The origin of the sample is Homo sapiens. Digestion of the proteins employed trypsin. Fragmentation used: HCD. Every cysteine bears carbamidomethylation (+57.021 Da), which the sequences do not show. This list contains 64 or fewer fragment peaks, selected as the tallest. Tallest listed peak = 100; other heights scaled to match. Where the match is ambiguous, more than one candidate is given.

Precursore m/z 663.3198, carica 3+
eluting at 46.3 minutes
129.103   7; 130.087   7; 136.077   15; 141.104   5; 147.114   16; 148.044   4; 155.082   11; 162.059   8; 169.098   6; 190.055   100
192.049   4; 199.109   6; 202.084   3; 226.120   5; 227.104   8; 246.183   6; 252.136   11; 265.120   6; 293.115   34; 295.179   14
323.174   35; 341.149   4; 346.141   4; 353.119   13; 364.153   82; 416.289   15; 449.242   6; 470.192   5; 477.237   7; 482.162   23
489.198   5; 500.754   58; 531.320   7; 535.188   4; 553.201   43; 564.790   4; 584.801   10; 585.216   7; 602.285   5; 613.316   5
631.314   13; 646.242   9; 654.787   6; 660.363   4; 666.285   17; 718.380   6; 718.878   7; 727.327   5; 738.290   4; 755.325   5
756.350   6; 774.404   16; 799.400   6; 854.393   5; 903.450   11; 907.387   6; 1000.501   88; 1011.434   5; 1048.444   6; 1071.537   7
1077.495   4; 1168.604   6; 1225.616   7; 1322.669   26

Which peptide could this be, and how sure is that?
[+42.0106]-M[+15.9949]YEALPGPAPENEDGLVK (confidence 99%)

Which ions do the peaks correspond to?
129.103 [y1-H2O], 130.087 [y1-NH3], 136.077 [imm(Y)], 141.104 [internal-PA-CO], 147.114 [y1], 155.082 [internal-PG], 162.059 [a1], 169.098 [internal-PA], 190.055 [b1], 199.109 [internal-PE-CO], 226.120 [internal-GPA], 227.104 [internal-PE], 246.183 [y2], 252.136 [internal-PGP], 265.120 [internal-YE-CO], 293.115 [internal-YE], 323.174 [internal-PGPA], 341.149 [internal-PEN], 346.141 [internal-YEA-H2O], 353.119 [b2], 364.153 [internal-YEA], 416.289 [y4], 470.192 [internal-PENE], 477.237 [internal-YEAL], 482.162 [b3], 489.198 [b4-CH4SO], 500.754 [y9(2+)], 531.320 [y5], 535.188 [b4-H2O], 553.201 [b4], 584.801 [y11(2+)], 585.216 [internal-PENED], 602.285 [b5-CH4SO], 613.316 [y12(2+)], 660.363 [y6], 666.285 [b5], 718.380 [y14(2+)], 718.878 [y14(2+) isotope], 774.404 [y7], 903.450 [y8], 1000.501 [y9], 1071.537 [y10], 1225.616 [y12], 1322.669 [y13]

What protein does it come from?
PiggyBac transposable element-derived protein 1 (PGBD1, Q96JS3), residues 1 to 18.

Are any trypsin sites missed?
None.